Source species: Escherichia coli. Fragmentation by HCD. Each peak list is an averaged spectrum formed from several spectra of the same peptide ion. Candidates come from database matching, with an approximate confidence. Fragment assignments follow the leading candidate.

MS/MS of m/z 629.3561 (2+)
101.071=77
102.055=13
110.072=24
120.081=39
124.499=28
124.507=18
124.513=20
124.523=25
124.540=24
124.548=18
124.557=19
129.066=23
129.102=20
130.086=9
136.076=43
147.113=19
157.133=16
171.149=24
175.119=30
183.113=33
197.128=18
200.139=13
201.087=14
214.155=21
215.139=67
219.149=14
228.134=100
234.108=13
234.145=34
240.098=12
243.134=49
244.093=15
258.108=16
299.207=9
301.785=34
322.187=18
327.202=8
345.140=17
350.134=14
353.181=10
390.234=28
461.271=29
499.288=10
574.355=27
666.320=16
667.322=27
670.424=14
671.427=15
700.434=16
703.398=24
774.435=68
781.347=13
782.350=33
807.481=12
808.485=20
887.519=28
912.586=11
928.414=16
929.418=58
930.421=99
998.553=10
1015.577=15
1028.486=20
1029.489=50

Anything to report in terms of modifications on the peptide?
No, none to report.

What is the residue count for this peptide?
It has 12 residues.

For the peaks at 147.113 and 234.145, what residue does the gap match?
They sit 87.032 apart, and that matches serine (S) (residue mass 87.032).

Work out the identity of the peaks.
147.113: y1
234.145: y2
390.234: y4
461.271: y5
574.355: y6
703.398: y7
774.435: y8
887.519: y9
1015.577: y10
243.134: b2
129.102: y1-18
130.086: y1-17
998.553: y10-17
499.288: y10-18(2+)
353.181: b3-18
667.322: b6-17
215.139: a2
228.134: internal AGV
101.071: imm. Q
102.055: imm. E

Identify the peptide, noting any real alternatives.
LEQIAELAGVSK
Probability: 99%